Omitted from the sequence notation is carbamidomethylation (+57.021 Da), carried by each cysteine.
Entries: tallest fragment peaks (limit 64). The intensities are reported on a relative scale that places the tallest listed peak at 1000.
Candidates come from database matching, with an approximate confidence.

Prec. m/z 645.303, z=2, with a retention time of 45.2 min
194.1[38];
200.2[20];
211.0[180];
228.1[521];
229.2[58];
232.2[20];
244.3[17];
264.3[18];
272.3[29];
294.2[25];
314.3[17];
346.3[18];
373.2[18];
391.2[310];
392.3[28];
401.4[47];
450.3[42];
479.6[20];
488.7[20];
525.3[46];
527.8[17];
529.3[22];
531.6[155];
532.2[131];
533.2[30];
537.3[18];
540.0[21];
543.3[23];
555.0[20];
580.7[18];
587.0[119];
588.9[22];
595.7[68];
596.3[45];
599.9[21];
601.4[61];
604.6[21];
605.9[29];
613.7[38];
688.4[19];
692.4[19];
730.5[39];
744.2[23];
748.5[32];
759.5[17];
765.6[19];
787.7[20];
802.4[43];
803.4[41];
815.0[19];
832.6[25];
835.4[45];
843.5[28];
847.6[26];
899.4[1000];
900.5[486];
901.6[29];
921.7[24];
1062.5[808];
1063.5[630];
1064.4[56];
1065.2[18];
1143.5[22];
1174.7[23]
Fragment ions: a2 = 200.2 | b2-NH3 = 211.0 | b2 = 228.1 | y2 = 294.2 | b3-H2O = 373.2 | b3 = 391.2 | b3 M+1 = 392.3 | y7²⁺ = 450.3 | y4 = 525.3 | y8²⁺ = 531.6 | y6 = 802.4 | y7 = 899.4 | y7 M+1 = 900.5 | y8 = 1062.5 | y8 M+1 = 1063.5 | b9 = 1143.5
Peptide candidates:
#1 VQYPNYCAFK - 99%
Modified residues: only the fixed ones
Formula: C60H84N14O16S
Bonds covered: 6 of 9
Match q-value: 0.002
Observed mass: 1288.591 Da
Order not fixed by the main ion series: V1-Q2, N5-Y6, C7-A8

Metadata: Source species: Sus scrofa domesticus. Conditions of this sample: strain: Pietrain; material: epididymal spermatozoa; health: mature fertile; fraction: gel band 17; extract: SDS extraction, SDS-PAGE in-gel tryptic digest. Proteolysis: trypsin. Spectra from LTQ Orbitrap Velos, fragmentation method CID. The fragment scans are low resolution (about ±0.5 m/z).